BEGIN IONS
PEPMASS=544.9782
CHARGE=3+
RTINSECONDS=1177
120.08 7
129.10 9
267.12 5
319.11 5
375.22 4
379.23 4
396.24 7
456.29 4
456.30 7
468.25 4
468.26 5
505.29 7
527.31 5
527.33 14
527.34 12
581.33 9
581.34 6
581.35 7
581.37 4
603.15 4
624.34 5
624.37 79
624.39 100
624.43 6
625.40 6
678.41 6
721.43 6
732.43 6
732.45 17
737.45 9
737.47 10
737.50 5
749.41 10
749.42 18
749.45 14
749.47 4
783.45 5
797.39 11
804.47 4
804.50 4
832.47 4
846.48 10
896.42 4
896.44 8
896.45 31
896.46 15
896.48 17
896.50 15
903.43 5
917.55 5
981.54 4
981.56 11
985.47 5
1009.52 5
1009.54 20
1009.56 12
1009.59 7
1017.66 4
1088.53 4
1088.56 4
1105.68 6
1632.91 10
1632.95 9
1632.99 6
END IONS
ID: VPRDIPAM[+15.9949]LPAARLP, 0.99
Calculated mass: 1631.9181 Da
Explained intensity: 32%
Source protein: Protein YIPF3 (YIPF3, Q9GZM5)
Position in protein: 318-332
Organism: Homo sapiens
Neutral mass: 1631.913 Da
Peak labels:
mz,ion
375.22,b7++
396.24,PAAR internal
456.29,y4
468.26,b4
527.33,y5
581.34,b5
624.39,y6
721.43,a7
737.47,y7
749.42,b7
896.46,b8
1009.54,b9
1632.91,parent

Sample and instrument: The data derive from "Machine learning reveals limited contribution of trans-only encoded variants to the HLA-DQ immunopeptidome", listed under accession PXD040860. The sample was prepared from Homo sapiens. Recorded for this sample: run type: fraction series; strain: IHW09090; material: HLA-homozygous B lymphoblastoid cells; medium: RPMI with 15% fetal bovine serum and sodium pyruvate; extract: HLA-DQ-bound peptides (SPVL3 antibody affinity eluate); fraction: RP-HPLC fraction 23. No digest: the peptides were measured without adding a protease. Measurements were performed with TripleTOF 5600 as the instrument.